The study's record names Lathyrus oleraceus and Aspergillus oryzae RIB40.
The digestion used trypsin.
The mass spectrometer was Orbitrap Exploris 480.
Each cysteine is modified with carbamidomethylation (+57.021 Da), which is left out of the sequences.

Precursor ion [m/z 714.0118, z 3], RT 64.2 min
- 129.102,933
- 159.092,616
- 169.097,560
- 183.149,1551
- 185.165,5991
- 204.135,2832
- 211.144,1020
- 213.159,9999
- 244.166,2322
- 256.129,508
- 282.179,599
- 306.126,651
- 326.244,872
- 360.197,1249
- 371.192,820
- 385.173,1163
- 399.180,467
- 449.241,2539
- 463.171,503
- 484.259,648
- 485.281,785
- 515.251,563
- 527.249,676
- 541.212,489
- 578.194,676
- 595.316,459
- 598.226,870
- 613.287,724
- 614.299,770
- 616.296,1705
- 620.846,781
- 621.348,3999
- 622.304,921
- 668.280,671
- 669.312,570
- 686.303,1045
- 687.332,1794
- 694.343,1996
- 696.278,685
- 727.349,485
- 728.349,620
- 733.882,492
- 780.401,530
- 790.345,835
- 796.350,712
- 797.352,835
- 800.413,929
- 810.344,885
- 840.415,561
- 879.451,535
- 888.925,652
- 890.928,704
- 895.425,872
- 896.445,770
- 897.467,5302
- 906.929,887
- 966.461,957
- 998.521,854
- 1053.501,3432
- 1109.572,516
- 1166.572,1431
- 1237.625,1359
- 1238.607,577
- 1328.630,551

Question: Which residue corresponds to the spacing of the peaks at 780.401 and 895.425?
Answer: gap=115.024; residue=aspartate (D); residue mass=115.027

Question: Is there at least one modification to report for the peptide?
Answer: Yes. To report: oxidation on M3.

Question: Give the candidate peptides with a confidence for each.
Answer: LVM[Oxidation]WEDIALSADNAHDVPK
Confidence: high, 90%

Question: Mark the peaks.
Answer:
- b2, 213.159
- a2, 185.165
- y10, 1053.501
- y2, 244.166
- y11, 1166.572
- y12, 1237.625
- b3, 360.197
- y9, 966.461
- y1-H2O, 129.102
- y8, 895.425
- b6, 790.345
- y16^2, 890.928
- internal M[Oxidation]WED, 578.194
- y10^2, 527.249
- imm W, 159.092
- y7, 780.401
- y5, 595.316

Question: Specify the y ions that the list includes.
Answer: y2, y5, y7, y8, y9, y10, y11, y12 and y16.